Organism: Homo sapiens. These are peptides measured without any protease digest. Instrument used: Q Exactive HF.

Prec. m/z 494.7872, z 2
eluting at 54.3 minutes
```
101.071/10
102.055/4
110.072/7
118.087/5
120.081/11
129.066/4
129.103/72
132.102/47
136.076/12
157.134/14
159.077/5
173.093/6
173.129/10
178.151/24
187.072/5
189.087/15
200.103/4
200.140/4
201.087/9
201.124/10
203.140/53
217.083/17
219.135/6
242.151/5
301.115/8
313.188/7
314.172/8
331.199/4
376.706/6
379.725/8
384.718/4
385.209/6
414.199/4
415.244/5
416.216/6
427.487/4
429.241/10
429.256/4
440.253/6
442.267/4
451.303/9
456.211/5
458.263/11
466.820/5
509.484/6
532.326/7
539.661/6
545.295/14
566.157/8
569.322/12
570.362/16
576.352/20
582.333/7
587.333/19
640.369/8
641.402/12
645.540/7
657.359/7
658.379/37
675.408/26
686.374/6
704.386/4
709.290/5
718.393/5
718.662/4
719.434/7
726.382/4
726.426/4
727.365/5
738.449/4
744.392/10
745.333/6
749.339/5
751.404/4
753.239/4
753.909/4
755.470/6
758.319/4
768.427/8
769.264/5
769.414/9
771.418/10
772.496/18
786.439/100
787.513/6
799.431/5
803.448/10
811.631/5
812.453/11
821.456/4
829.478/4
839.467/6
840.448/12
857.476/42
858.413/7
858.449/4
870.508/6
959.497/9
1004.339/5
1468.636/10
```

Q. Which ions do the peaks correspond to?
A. 132.10 is y1 +I | 203.14 is y2 +A | 331.20 is y3 +Q | 772.50 is y7 | 217.08 is b2 +SE | 458.26 is b4 +KI | 545.30 is b5 +S | 658.38 is b6 +L | 786.44 is b7 +Q | 857.48 is b8 +A | 429.24 is b8²⁺ | 313.19 is y3-H2O | 314.17 is y3-NH3 | 755.47 is y7-NH3 | 442.27 is y8-H2O²⁺ | 440.25 is b4-H2O | 640.37 is b6-H2O | 768.43 is b7-H2O | 769.41 is b7-NH3 | 384.72 is b7-H2O²⁺ | 385.21 is b7-NH3²⁺ | 839.47 is b8-H2O | 840.45 is b8-NH3 | 189.09 is a2 | 829.48 is a8 | 173.13 is internal IS-CO | 200.10 is internal QA | 201.12 is internal IS | 242.15 is internal LQ | 101.07 is immonium Q | 102.06 is immonium E

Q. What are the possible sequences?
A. SEKISLQAI [near certain]

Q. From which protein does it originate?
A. Nuclear pore complex protein Nup155 (NUP155, O75694), residues 773 to 781.